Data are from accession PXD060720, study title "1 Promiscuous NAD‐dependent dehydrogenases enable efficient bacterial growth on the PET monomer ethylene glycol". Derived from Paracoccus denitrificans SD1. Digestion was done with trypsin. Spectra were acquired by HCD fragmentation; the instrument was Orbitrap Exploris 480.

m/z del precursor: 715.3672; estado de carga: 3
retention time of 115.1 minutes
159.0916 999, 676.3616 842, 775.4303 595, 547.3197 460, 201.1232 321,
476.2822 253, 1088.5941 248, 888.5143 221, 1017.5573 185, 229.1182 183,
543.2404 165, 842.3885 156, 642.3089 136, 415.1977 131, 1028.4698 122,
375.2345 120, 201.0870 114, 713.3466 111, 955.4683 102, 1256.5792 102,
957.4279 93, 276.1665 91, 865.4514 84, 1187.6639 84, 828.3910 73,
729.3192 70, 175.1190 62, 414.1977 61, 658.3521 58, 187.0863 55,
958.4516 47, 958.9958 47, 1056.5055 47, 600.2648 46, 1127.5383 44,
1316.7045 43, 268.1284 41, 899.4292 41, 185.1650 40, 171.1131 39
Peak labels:
175.1190 y1 +R
276.1665 y2 +T
375.2345 y3 +V
476.2822 y4 +T
547.3197 y5 +A
676.3616 y6 +E
775.4303 y7 +V
888.5143 y8 +L
1017.5573 y9 +E
1088.5941 y10 +A
1187.6639 y11 +V
1316.7045 y12 +E
865.4514 y16(2+)
229.1182 b2 +DI
415.1977 b3 +W
828.3910 b7
957.4279 b8 +E
1056.5055 b9 +V
1127.5383 b10 +A
1256.5792 b11 +E
658.3521 y6-H2O
201.1232 a2
171.1131 VA internal
201.0870 AE internal
414.1977 PTSQ internal
543.2404 PTSQE internal
642.3089 PTSQEV internal
159.0916 Imm-W
Candidate sequences:
* DIWPTSQEVAELVEATVTR (99%)
Elemental formula: C94H150N24O33
Bonds covered: 14 of 18
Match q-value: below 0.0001
Species: Paracoccus denitrificans
Stretches of unproven order: D1-I2, P4-Q7